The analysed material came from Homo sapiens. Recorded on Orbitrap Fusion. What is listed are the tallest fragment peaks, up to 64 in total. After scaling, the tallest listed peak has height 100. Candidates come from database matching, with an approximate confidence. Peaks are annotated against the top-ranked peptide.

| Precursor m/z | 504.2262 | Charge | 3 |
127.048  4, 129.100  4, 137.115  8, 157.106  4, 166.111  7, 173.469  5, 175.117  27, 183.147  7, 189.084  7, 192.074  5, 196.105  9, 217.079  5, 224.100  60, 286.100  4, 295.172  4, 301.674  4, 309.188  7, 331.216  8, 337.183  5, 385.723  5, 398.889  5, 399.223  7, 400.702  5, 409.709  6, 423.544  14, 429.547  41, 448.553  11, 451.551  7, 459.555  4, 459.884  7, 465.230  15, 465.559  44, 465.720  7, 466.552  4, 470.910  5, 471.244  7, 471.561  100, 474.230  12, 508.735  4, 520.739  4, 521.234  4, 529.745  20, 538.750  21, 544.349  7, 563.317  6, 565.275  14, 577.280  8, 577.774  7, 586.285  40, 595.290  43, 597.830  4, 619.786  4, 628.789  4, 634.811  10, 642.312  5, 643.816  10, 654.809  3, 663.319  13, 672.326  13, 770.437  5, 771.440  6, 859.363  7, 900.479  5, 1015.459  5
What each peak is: [(127.05, "b2-H3PO4"), (157.11, "y1-H2O"), (166.11, "y2²⁺"), (175.12, "y1"), (189.08, "int. ES-CO"), (217.08, "int. ES"), (224.10, "b3-H3PO4"), (301.67, "y4²⁺"), (331.22, "y2"), (337.18, "b4-H3PO4"), (400.70, "y6-H2O²⁺"), (409.71, "y6²⁺"), (429.55, "y10³⁺"), (448.55, "y11³⁺"), (465.72, "y7-NH3²⁺"), (471.56, "precursor-H3PO4³⁺"), (474.23, "y7²⁺"), (529.75, "y8-H2O²⁺"), (538.75, "y8²⁺"), (586.29, "y9-H2O²⁺"), (595.29, "y9²⁺"), (619.79, "b11-H3PO4²⁺"), (634.81, "y10-H2O²⁺"), (643.82, "y10²⁺"), (663.32, "y11-H2O²⁺"), (672.33, "y11²⁺")]
Peptide candidates:
* S[Phospho]GPLEESERDRR (prob. 0.95)
* SGPLEES[Phospho]ERDRR (prob. 0.05)
These differ only in where the modification sits.
Chemical formula: C56H96N21O26P; Calculated monoisotopic mass: 1509.6573 Da; Bonds covered: 9 of 11; From protein: Coiled-coil domain-containing protein 9 (CCDC9, Q9Y3X0); Taxon: Homo sapiens; Precursor neutral mass: 1509.657 Da